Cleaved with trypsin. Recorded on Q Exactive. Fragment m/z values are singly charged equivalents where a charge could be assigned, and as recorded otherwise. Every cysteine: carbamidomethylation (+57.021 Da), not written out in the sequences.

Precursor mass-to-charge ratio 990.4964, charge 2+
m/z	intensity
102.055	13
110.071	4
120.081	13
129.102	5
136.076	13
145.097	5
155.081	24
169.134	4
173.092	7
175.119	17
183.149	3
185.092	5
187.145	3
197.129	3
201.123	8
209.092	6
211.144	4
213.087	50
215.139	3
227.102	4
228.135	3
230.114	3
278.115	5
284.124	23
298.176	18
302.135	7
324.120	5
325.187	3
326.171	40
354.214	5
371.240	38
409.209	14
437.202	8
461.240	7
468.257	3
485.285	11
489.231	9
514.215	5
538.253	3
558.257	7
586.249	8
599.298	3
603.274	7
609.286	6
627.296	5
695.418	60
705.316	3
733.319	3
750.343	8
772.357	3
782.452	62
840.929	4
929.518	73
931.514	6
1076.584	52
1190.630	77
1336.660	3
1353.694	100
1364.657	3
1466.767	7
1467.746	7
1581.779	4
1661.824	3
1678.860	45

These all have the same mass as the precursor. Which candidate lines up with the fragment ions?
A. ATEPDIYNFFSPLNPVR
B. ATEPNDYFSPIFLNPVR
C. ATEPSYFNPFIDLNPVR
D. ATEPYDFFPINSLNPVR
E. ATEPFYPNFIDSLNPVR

Option A.

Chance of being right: 0.99
Interpreted peaks: 102.055: immonium E | 120.081: immonium F | 136.076: immonium Y | 145.097: a2 | 155.081: b2-H2O | 169.134: internal-PV-CO | 173.092: b2 | 175.119: y1 | 183.149: internal-PL-CO | 185.092: internal-SP | 197.129: internal-PV | 209.092: internal-EP-H2O | 211.144: internal-PL | 213.087: internal-PD | 227.102: internal-EP | 228.135: internal-LN | 278.115: internal-YN | 284.124: b3-H2O | 298.176: internal-SPL | 302.135: b3 | 325.187: internal-PLN | 326.171: internal-PDI | 354.214: y3-NH3 | 371.240: y3 | 468.257: y4-NH3 | 485.285: y4 | 489.231: internal-PDIY | 514.215: b5 | 603.274: internal-PDIYN | 609.286: b6-H2O | 627.296: b6 | 695.418: y6 | 750.343: internal-PDIYNF | 772.357: b7-H2O | 782.452: y7 | 929.518: y8 | 1076.584: y9 | 1190.630: y10 | 1336.660: y11-NH3 | 1353.694: y11 | 1466.767: y12 | 1661.824: y14-NH3 | 1678.860: y14